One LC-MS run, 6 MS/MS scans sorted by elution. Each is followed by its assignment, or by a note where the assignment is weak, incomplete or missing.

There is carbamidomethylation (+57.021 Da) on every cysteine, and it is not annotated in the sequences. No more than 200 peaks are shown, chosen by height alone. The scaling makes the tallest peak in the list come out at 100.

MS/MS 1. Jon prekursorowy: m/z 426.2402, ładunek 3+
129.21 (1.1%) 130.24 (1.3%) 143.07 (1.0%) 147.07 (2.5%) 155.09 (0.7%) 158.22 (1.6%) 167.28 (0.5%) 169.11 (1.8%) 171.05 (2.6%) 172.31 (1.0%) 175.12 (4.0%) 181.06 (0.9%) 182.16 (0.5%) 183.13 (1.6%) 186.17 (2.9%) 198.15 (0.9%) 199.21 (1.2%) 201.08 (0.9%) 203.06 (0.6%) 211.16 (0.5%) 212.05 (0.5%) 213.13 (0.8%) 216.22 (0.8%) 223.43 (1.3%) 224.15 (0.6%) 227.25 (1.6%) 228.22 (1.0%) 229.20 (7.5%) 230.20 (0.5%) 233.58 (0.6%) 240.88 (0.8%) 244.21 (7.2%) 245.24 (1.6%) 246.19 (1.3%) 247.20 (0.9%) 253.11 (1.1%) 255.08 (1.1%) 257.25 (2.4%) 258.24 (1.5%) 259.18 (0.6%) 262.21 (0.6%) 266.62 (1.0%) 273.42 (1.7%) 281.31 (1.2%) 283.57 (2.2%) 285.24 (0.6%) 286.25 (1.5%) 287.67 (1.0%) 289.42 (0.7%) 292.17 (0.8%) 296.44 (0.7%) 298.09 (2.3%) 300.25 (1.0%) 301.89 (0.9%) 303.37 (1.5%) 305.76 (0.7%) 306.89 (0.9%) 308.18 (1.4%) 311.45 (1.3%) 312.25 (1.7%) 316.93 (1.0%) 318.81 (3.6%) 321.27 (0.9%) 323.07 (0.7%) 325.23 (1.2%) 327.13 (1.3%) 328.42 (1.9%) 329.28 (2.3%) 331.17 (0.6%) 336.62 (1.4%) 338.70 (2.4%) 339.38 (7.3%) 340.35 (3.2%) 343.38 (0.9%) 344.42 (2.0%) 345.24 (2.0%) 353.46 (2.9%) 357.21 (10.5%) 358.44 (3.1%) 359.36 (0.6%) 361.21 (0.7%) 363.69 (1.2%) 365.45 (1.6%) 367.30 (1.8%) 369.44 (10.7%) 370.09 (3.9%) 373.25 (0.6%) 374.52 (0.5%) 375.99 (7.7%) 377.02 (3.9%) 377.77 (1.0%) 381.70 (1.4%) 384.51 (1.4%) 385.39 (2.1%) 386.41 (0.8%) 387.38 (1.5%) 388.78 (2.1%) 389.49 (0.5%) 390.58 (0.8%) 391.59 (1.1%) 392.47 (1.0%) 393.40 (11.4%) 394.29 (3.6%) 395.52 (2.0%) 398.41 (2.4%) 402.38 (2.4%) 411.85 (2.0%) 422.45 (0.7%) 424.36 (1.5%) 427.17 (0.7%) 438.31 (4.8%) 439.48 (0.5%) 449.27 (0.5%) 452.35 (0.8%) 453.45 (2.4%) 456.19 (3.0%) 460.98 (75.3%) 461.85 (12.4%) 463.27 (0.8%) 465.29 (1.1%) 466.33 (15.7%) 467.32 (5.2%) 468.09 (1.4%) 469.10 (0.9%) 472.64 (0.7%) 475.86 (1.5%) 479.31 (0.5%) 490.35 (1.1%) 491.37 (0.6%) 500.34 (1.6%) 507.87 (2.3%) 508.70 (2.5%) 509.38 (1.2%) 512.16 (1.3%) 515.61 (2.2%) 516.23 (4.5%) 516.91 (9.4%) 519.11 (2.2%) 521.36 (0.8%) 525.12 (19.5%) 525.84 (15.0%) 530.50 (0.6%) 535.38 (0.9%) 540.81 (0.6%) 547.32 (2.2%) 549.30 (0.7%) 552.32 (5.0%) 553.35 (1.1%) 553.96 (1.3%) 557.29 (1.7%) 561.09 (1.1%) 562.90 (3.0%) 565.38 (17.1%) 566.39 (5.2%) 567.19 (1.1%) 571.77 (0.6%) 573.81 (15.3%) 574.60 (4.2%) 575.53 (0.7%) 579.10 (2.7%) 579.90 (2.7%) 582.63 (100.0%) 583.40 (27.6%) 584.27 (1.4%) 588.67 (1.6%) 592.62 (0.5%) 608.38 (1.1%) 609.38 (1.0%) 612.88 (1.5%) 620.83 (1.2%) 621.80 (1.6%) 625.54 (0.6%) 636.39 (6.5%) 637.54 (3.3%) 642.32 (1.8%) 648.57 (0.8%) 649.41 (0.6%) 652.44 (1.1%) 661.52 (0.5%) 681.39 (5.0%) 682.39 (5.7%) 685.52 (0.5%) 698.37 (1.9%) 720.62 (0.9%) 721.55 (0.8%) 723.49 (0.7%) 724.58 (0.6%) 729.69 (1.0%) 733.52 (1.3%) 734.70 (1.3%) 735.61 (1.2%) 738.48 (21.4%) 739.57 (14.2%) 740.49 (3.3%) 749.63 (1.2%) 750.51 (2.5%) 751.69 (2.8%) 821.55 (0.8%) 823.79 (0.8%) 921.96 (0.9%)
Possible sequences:
1) LN[Deamidated]QVANAVYKR, 95%
Precursor mass error: +4.1 ppm; Share of listed intensity explained: 41%; Bond coverage: 9 of 10; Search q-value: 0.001
Assignments: y1 175.12, b2 229.20, y5++ 318.81, a3 329.28, b3 357.21, b4 456.19, y8++ 460.98, y3 466.33, y3 13C 467.32, y9++ 525.12, y4-H2O 547.32, y4 565.38, y4 13C 566.39, y10++ 582.63, y5 636.39, y5 13C 637.54, y6 750.51

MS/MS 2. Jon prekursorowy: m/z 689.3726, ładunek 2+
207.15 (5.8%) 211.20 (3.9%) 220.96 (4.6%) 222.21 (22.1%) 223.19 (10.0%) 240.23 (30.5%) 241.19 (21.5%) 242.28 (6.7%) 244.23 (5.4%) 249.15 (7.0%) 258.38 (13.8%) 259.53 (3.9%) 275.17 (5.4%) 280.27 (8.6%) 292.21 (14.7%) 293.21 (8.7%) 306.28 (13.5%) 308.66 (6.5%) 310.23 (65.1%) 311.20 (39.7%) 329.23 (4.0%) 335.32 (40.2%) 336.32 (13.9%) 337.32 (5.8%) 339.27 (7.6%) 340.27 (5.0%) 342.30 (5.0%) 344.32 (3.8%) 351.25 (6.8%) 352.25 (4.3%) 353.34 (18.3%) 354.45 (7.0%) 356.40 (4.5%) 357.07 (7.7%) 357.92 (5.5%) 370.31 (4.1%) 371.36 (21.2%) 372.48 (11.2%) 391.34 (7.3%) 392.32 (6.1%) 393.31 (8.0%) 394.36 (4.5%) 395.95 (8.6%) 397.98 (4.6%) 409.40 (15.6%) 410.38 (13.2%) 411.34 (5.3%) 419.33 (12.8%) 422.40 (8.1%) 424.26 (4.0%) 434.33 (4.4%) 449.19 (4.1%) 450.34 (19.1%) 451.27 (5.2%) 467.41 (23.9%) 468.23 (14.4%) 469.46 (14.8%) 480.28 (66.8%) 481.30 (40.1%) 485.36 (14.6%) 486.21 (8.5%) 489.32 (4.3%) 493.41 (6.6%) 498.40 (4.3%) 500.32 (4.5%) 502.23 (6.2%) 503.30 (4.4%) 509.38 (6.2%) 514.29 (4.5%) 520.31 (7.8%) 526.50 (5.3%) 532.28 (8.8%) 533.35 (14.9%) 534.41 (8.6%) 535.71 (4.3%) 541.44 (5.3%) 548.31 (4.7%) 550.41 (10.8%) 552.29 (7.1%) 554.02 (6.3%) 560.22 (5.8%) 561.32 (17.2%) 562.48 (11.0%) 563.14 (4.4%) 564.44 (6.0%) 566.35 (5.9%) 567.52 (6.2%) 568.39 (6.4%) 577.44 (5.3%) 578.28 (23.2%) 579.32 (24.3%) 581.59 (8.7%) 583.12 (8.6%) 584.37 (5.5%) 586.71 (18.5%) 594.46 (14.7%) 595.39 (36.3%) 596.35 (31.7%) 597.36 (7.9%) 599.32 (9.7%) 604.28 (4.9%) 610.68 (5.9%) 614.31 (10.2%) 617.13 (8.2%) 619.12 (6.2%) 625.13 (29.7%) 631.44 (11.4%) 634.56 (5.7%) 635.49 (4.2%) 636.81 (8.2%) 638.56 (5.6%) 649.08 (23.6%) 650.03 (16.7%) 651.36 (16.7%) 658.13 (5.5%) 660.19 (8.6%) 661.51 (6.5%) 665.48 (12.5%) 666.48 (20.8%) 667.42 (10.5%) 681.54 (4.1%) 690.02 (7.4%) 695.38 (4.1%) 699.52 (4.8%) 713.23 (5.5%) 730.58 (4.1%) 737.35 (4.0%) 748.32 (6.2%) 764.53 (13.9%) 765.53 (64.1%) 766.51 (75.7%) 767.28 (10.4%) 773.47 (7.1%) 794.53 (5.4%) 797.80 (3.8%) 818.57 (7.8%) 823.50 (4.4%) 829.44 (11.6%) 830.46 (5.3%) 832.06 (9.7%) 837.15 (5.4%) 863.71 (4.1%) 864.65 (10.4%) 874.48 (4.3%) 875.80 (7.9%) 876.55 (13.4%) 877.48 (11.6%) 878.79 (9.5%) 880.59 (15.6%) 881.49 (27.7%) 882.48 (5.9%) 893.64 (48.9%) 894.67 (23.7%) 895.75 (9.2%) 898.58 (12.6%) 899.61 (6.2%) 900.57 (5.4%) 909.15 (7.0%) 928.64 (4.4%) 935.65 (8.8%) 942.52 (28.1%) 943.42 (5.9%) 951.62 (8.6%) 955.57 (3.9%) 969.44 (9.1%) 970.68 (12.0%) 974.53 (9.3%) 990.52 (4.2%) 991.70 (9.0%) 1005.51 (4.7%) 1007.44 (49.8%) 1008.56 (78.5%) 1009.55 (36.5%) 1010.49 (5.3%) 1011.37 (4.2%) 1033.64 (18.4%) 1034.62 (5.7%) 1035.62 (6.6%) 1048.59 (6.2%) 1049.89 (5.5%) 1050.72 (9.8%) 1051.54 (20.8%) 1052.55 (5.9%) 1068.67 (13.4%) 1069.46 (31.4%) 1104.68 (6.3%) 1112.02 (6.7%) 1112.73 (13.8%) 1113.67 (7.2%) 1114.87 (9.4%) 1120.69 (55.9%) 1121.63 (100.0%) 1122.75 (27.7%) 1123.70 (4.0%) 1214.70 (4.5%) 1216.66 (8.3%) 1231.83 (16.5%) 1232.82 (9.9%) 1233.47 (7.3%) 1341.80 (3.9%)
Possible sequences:
1) EKLNQVAN[Deamidated]AVYK, 45%
2) EKLNQ[Deamidated]VANAVYK, 45%
3) EKLN[Deamidated]QVANAVYK, 10%
These differ only in where the modification sits.
Assignments under the best match: b2-H2O 240.23, y2-H2O 292.21, y2 310.23, b3-H2O 353.34, b3 371.36, y3-H2O 391.34, y3 409.40, b4-H2O 467.41, y4 480.28, b4 485.36, y5 595.39, y11++ 625.13, y6 666.48, y6 13C 667.42, y7 765.53, b7-NH3 766.51, y8-NH3 876.55, b8-H2O 880.59, b8-NH3 881.49, b8-NH3 13C 882.48, y8 893.64, y8 13C 894.67, b8 898.58, b8 13C 899.61, b9-H2O 951.62, y9-NH3 990.52, y9 1007.44, b10-H2O 1050.72, b10 1068.67, y10 1120.69, b11-NH3 1214.70, b11 or y11-NH3 1231.83

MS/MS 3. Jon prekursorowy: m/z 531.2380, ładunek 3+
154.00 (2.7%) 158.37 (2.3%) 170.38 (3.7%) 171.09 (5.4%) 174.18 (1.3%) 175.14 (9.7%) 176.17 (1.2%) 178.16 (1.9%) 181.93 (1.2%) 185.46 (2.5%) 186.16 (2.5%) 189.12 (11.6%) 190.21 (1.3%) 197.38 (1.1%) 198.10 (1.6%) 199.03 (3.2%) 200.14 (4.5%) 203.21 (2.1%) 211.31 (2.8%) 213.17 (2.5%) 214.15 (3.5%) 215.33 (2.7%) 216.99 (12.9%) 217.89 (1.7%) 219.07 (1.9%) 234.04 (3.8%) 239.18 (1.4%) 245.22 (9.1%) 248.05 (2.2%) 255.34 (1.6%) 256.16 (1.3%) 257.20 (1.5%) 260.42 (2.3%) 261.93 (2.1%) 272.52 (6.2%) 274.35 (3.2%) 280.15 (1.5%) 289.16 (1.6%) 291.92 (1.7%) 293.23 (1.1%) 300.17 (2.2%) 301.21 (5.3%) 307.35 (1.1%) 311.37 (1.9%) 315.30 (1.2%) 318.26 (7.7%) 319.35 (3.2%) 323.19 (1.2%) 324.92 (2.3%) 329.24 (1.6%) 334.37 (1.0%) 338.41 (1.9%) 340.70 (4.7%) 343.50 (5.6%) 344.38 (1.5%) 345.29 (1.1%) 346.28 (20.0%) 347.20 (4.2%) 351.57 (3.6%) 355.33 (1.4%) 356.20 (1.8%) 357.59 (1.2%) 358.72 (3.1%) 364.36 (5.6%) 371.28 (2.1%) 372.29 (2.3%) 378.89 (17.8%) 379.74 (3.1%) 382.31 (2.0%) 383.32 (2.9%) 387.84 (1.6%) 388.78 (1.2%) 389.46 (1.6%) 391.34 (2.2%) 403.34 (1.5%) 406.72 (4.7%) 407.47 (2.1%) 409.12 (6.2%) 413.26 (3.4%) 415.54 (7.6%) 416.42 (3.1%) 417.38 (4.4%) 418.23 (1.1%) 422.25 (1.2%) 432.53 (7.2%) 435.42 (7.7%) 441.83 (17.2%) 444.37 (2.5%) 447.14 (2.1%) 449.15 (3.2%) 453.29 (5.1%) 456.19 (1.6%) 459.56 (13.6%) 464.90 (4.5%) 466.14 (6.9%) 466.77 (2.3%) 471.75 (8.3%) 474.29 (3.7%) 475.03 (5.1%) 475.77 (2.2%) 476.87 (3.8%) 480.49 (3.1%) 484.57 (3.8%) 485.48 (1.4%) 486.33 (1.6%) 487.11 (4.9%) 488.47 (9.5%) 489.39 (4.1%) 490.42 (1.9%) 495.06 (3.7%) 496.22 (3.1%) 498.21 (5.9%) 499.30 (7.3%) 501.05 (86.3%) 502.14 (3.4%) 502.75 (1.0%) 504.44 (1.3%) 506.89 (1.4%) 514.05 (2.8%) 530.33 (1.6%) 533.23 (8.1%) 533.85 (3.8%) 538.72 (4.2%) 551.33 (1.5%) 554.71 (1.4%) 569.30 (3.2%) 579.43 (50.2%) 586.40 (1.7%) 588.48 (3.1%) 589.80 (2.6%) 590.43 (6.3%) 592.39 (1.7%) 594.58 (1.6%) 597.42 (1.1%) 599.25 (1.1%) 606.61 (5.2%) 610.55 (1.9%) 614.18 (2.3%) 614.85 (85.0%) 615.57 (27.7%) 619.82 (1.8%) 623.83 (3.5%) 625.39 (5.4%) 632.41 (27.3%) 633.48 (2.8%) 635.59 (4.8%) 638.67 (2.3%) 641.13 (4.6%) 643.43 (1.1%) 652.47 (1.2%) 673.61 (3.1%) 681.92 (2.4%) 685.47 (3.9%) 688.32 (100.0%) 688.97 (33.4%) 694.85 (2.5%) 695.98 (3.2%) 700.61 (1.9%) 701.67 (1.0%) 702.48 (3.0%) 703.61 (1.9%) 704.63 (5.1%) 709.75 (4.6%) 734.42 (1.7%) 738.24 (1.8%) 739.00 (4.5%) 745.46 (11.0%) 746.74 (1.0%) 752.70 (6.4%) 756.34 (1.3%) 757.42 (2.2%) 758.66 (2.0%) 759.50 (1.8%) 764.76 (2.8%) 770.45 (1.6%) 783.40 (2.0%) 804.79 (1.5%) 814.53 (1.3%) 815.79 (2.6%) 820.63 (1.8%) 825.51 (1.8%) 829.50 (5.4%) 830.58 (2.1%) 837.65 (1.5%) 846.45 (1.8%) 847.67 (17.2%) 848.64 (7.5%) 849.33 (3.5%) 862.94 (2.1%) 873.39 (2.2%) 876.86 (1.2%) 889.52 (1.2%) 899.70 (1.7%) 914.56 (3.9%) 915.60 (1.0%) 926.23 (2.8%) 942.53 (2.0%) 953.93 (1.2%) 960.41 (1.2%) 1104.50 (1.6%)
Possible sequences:
1) N[Deamidated]TFACDHIVTCPR, 95%
Precursor mass error: +0.2 ppm; Share of listed intensity explained: 34%; Bond coverage: 7 of 12; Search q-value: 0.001
Assignments: y1 175.14, a2 189.12, b2 or y3++ 216.99, b3-H2O 346.28, y7++ 441.83, y11+++ 459.56, b8-H2O++ 471.75, y9++ 579.43, y10++ 614.85, y5 632.41, y5 13C 633.48, y11++ 688.32, y6 745.46

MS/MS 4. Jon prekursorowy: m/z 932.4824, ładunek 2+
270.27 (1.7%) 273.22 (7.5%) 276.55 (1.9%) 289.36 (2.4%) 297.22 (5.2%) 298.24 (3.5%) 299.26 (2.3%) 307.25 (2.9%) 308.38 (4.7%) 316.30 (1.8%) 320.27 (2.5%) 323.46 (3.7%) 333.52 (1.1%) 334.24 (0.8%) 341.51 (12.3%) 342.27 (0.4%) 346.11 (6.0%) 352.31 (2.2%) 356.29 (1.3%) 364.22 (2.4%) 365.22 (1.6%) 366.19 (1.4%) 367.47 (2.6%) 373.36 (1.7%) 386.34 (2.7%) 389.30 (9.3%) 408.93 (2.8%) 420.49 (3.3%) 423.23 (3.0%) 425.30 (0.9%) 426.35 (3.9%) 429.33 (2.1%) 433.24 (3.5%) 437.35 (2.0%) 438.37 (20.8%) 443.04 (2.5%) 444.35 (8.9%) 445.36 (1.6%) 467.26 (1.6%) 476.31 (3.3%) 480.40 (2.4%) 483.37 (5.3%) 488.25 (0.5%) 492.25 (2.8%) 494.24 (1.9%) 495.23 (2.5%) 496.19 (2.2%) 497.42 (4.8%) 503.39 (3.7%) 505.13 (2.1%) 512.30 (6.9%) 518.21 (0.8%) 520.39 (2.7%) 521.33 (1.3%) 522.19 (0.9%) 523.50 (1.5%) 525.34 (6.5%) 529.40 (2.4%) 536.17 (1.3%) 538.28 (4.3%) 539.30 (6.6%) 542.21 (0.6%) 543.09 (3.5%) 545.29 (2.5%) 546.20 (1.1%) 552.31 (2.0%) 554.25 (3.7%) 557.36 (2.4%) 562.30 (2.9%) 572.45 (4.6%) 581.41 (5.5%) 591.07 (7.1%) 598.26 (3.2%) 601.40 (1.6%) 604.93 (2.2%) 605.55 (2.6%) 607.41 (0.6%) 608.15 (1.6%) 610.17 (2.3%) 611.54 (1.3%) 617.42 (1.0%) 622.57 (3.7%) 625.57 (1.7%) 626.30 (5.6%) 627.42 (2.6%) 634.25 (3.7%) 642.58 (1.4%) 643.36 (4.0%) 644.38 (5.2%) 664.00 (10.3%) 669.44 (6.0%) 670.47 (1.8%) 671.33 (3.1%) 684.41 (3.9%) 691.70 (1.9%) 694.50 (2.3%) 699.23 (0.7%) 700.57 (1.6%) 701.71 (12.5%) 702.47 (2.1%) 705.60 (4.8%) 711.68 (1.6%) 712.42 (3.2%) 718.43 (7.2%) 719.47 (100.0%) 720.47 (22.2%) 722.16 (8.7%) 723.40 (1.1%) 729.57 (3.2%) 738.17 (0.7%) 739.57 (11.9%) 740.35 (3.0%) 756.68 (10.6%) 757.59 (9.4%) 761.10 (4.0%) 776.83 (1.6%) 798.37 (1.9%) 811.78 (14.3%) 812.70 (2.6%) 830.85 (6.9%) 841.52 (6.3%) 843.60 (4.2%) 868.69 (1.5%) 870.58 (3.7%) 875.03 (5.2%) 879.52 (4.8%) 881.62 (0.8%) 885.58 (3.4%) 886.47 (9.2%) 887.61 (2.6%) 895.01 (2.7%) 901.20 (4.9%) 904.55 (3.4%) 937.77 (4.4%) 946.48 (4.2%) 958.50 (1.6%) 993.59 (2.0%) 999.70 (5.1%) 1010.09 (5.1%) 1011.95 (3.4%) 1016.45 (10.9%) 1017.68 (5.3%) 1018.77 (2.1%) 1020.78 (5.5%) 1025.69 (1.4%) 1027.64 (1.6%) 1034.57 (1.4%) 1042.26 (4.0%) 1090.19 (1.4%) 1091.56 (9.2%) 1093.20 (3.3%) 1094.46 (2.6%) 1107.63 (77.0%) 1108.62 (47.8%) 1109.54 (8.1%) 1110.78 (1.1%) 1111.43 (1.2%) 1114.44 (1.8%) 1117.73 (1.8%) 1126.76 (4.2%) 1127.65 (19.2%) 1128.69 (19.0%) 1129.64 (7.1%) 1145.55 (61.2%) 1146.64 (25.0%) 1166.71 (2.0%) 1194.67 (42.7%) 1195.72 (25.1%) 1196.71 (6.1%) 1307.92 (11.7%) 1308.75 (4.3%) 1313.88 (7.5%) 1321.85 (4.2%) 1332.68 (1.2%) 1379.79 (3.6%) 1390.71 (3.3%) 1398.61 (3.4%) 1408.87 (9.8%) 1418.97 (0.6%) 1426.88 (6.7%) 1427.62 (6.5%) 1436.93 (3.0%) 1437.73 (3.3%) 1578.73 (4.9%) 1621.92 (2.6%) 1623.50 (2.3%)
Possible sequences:
1) IQGQELSPYQ[Deamidated]PPSPPPK, 80%
Assignments: y3 341.51, y4 438.37, y5 525.34, b5-H2O 538.28, b5-NH3 539.30, y6 622.57, b6 669.44, b6 13C 670.47, y7 719.47, y7 13C 720.47, b7-NH3 739.57, b7 756.68, y9-H2O 993.59, b9 1016.45, y10-NH3 1091.56, y10 1108.62, y10 13C 1109.54, b10-H2O 1127.65, b10 1145.55, b10 13C 1146.64, b13-H2O 1408.87, b13 1426.88, y13 1437.73

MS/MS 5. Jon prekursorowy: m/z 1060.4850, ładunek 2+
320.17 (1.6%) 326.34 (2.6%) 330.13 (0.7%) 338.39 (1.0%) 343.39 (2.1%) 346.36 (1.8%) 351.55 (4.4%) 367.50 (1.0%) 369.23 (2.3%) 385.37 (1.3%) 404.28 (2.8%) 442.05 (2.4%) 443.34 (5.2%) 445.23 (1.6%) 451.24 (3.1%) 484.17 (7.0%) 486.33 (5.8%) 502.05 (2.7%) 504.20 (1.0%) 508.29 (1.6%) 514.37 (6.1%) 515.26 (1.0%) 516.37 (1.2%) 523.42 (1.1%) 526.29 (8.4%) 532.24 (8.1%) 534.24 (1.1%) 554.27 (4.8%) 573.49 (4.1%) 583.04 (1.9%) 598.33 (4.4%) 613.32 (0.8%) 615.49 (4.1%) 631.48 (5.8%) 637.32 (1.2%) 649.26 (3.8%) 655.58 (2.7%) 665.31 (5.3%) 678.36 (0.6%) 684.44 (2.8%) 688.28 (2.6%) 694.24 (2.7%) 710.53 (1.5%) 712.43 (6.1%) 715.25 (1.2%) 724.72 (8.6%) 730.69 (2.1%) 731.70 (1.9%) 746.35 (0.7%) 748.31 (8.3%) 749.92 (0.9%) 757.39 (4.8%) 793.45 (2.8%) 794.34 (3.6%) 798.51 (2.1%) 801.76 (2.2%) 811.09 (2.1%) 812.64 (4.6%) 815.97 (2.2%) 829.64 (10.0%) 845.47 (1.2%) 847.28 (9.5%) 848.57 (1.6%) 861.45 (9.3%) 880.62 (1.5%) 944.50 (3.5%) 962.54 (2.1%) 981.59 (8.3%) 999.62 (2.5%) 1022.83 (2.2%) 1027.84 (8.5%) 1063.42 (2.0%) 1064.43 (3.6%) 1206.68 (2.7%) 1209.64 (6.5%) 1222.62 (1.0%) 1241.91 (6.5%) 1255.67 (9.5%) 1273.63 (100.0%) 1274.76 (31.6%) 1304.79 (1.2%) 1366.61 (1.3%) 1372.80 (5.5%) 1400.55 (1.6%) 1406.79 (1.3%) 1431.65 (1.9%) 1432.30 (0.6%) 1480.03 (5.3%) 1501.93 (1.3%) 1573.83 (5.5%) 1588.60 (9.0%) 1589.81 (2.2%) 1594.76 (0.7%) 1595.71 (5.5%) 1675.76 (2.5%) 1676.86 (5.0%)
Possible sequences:
1) EVDTSSEVPITTM[Oxidation]TSPVSSH, 99%
Precursor mass error: -3.4 ppm; Share of listed intensity explained: 49%; Bond coverage: 9 of 19; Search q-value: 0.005; Termini: one end was not made by the enzyme
Assignments: y3 330.13, b5-H2O 514.37, b5-H2O 13C 515.26, y5 526.29, b5 532.24, y6 613.32, b7 748.31, y16-H2O++ 829.64, b8 847.28, y8 861.45, y9 962.54, y12-H2O 1255.67, y12 1273.63, y12 13C 1274.76, y13 1372.80, y15 1588.60, b15 1594.76, y16 1675.76

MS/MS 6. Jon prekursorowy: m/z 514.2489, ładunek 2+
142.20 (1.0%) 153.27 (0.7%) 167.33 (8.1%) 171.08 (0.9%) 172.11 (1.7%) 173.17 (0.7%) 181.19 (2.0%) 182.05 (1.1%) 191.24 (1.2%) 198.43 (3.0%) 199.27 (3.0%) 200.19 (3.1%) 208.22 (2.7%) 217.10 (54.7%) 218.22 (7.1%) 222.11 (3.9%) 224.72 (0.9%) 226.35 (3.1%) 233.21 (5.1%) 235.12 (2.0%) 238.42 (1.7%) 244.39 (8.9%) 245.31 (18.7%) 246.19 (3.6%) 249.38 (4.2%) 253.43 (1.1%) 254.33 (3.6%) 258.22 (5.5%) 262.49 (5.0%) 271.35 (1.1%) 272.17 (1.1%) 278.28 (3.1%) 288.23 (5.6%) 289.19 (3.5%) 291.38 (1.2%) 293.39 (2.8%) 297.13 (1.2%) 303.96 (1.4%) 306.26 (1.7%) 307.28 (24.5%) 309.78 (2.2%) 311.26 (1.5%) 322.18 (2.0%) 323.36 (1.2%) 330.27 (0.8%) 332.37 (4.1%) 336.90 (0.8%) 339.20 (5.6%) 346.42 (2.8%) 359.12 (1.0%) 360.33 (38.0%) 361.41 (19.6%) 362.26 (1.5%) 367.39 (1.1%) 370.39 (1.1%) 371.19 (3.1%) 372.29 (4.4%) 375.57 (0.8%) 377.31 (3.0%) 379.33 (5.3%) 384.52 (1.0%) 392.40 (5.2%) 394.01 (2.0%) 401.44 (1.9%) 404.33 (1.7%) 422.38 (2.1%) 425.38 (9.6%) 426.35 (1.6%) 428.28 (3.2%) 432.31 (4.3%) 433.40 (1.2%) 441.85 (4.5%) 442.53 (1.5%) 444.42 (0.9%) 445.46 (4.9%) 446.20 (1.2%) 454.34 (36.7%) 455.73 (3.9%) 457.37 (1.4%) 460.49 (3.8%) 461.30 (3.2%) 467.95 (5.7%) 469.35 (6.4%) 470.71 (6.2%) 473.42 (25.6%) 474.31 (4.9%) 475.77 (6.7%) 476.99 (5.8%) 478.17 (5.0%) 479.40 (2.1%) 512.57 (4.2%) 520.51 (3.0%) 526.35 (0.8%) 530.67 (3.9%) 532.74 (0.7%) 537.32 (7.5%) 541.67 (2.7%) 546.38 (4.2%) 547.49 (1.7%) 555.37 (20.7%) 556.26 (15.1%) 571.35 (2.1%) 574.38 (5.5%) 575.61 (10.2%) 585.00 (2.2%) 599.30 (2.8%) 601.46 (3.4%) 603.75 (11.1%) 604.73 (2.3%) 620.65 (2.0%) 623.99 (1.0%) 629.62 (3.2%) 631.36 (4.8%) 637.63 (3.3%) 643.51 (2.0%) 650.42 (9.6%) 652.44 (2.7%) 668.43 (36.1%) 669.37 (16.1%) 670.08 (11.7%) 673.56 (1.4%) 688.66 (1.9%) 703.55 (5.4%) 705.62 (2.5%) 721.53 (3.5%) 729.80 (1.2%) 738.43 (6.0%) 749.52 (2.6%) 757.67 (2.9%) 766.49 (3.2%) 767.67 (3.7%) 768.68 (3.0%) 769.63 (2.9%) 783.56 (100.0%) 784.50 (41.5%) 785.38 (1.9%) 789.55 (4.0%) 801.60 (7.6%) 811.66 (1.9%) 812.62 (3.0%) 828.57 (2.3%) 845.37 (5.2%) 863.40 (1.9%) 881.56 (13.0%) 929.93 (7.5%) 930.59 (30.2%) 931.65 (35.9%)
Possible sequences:
1) PFDLTFCK, 99%
Precursor mass error: -1.2 ppm; Share of listed intensity explained: 45%; Bond coverage: 7 of 7; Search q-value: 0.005
Assignments: b2 245.31, y2 307.28, a3 332.37, b3 360.33, y3 454.34, b4 473.42, b4 13C 474.31, y4 555.37, b5 574.38, y5-H2O 650.42, y5 668.43, y5 13C 669.37, b6-H2O 703.55, b6 721.53, y6-NH3 766.49, y6 783.56, y6 13C 784.50, b7 881.56, y7 930.59

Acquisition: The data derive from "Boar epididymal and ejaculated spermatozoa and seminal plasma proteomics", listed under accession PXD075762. The sample was prepared from Sus scrofa domesticus. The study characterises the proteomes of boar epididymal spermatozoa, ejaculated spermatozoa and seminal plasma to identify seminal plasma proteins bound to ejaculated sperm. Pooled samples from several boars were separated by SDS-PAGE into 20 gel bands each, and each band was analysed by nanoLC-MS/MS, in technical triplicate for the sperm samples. Sample conditions: strain: Pietrain; material: epididymal spermatozoa; health: mature fertile; fraction: gel band 16; extract: SDS extraction, SDS-PAGE in-gel tryptic digest. Digestion of the proteins employed trypsin. Fragmentation by CID; spectra measured on LTQ Orbitrap Velos. Fragment m/z values are accurate only to about 0.5.